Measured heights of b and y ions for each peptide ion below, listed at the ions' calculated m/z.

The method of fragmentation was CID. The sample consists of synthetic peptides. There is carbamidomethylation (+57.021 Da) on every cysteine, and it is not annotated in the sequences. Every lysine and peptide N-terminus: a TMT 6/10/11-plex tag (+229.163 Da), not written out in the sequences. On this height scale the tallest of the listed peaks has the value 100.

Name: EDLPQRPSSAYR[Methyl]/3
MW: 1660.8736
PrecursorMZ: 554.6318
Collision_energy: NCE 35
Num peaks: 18
189.135 4 y1
347.680 2 y6++
359.213 4 b1
425.730 1 y7++
474.240 76 b2
484.772 16 b6++
510.267 2 y4
533.298 13 b7++
538.286 7 y9++
587.324 19 b3
594.828 100 y10++
597.299 3 y5
620.330 2 b9++
652.341 5 y11++
655.849 10 b10++
694.352 26 y6
737.380 19 b11++
812.435 3 b5

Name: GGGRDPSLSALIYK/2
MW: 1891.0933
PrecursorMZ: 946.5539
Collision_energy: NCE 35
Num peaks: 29
344.213 3 b2
376.276 21 y1
401.235 4 b3
528.785 1 b9++
539.339 27 y2
557.336 9 b4
564.304 3 b10++
620.846 3 b11++
652.423 13 y3
672.363 67 b5
677.388 12 b12++
746.440 4 y11++
758.920 9 b13++
765.507 5 y4
769.415 13 b6
774.951 9 y12++
803.462 8 y13++
836.544 9 y5
856.447 3 b7
969.531 4 b8
1036.660 7 y7
1056.564 4 b9
1123.692 1 y8
1127.601 8 b10
1220.745 100 y9
1240.685 13 b11
1335.772 9 y10
1353.769 19 b12
1516.832 19 b13

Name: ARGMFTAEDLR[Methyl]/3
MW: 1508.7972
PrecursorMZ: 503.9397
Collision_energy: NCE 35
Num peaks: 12
189.135 3 y1
229.158 1 b2++
301.207 1 b1
302.219 51 y2
417.246 1 y3
447.247 1 b6++
482.765 24 b7++
547.287 4 b8++
604.800 100 b9++
605.306 82 y10++
617.325 2 y5
661.342 3 b10++

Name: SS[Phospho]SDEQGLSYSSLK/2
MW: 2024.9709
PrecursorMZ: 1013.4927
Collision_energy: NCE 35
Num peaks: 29
317.202 9 b1
376.276 85 y1
484.201 9 b2
489.360 60 y2
513.805 4 y7++
542.316 7 y8++
571.233 10 b3
576.392 32 y3
606.345 32 y9++
663.424 54 y4
686.260 60 b4
728.380 7 y11++
771.896 9 y12++
815.302 35 b5
826.487 59 y5
855.395 10 y13++
913.519 96 y6
943.361 63 b6
1000.382 9 b7
1026.603 16 y7
1083.625 75 y8
1113.466 38 b8
1200.498 4 b9
1211.683 44 y9
1340.726 100 y10
1363.562 9 b10
1455.753 16 y11
1542.785 41 y12
1650.710 10 b13

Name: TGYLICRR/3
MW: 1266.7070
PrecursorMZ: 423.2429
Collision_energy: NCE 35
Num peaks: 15
175.119 30 y1
246.129 6 y3++
302.671 9 y4++
331.220 6 y2
359.213 12 y5++
388.239 25 b2
440.745 1 y6++
469.255 8 y7++
491.251 23 y3
547.305 64 b7++
551.303 100 b3
604.335 12 y4
664.387 81 b4
777.471 11 b5
937.504 3 y7